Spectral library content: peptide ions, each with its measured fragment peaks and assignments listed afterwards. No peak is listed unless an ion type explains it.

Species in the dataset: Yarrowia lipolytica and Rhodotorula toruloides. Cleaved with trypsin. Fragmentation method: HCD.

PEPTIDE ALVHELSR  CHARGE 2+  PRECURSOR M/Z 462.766
110.071(23)[Imm-H] 157.133(41)[a2] 175.118(11)[y1]
185.128(31)[b2] 209.139(4)[int(VH-CO)] 237.134(10)[int(VH)]
239.115(2)[int(HE-CO)] 262.151(4)[y2] 267.108(8)[int(HE)]
284.196(4)[b3] 321.171(100)[y5(2+)] 366.176(5)[int(VHE)]
370.706(45)[y6(2+)] 375.235(19)[y3] 393.258(3)[a4]
421.255(6)[b4] 427.248(13)[y7(2+)] 479.258(2)[int(LVHE)]
486.266(4)[y4-H2O] 504.277(57)[y4] 550.297(6)[b5]
641.336(84)[y5] 740.404(45)[y6]
Conf.: 99%

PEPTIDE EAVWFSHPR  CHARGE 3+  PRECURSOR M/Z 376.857
110.070(13)[Imm-H] 120.080(29)[Imm-F] 159.091(83)[Imm-W]
173.091(13)[a2] 175.118(14)[y1] 183.075(13)[b2-H2O]
205.117(16)[y3(2+)] 225.097(8)[int(SH)] 248.634(16)[y4(2+)]
255.143(12)[y2-NH3] 258.158(9)[int(VW-CO)] 272.170(54)[y2]
286.153(11)[int(VW)] 306.159(21)[int(WF-CO)] 322.168(40)[y5(2+)]
334.155(7)[int(WF)] 406.694(100)[y6-NH3(2+)] 409.230(25)[y3]
415.207(25)[y6(2+)] 496.261(95)[y4] 643.329(75)[y5]
829.407(17)[y6]
Conf.: 99%

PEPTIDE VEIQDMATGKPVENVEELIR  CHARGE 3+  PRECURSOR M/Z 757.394
175.119(8)[y1] 186.124(13)[int(GK)] 201.123(44)[a2]
229.118(100)[b2] 242.150(20)[int(IQ)] 244.093(7)[int(QD)]
287.172(8)[int(TGK)] 342.203(16)[b3] 357.177(13)[int(IQD)]
585.289(9)[b5] 599.330(14)[y10(2+)] 599.829(15)[y10(2+) iso1]
659.374(19)[y5] 691.886(12)[y12(2+)] 692.386(12)[y12(2+) iso1]
742.410(18)[y13(2+)] 742.914(29)[y13(2+) iso1] 777.928(26)[y14(2+)]
843.449(25)[y15(2+)] 843.950(50)[y15(2+) iso1] 872.485(11)[y7]
892.455(9)[y16-NH3(2+)] 900.961(48)[y16(2+)] 956.484(33)[y17-NH3(2+)]
964.992(29)[y17(2+)] 1001.527(14)[y8] 1013.029(8)[y18-NH3(2+)]
1021.532(34)[y18(2+)] 1077.551(11)[y19-NH3(2+)] 1197.648(75)[y10]
Conf.: 99%

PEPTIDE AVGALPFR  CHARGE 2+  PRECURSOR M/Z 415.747
143.118(51)[a2] 171.113(12)[b2] 175.119(5)[y1]
228.134(7)[b3] 242.150(2)[int(GAL)] 245.128(1)[int(PF)]
271.177(2)[a4] 299.172(3)[b4] 402.214(8)[y3-NH3]
419.241(17)[y3] 532.325(9)[y4] 603.361(5)[y5]
660.383(100)[y6] 759.453(1)[y7]
Conf.: 99%